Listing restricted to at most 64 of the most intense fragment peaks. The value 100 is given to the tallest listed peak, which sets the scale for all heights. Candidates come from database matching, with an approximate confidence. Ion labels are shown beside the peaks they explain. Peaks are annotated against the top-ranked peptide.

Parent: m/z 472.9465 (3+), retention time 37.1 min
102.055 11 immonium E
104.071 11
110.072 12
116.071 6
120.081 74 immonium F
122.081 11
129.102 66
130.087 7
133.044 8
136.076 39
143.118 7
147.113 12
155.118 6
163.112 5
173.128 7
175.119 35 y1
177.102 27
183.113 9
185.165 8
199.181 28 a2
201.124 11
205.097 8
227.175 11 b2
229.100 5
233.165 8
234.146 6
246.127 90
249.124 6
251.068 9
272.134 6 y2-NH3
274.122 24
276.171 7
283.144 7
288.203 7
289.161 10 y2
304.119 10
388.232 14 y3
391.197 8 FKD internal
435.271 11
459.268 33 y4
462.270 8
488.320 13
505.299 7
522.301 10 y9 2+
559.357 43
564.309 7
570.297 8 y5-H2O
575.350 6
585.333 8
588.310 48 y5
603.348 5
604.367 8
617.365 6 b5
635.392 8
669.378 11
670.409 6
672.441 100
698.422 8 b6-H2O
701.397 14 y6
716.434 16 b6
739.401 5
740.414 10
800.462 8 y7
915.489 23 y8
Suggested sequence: ILFKDVIEAVNR [0.99]
PTMs: none; Elemental formula: C65H109N17O18; Calculated mass: 1415.8136 Da; Precursor mass error: +2.8 ppm; Bonds covered: 10 of 11; Precursor neutral mass: 1415.818 Da

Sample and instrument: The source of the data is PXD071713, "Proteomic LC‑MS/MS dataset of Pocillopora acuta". Source organism: Pocillopora acuta. Experimental condition: material: whole larvae (pool of 10); time: stage 4 settler. The proteins underwent trypsin digestion. Mass spectrometer: Q Exactive HF. Fragmentation method: HCD.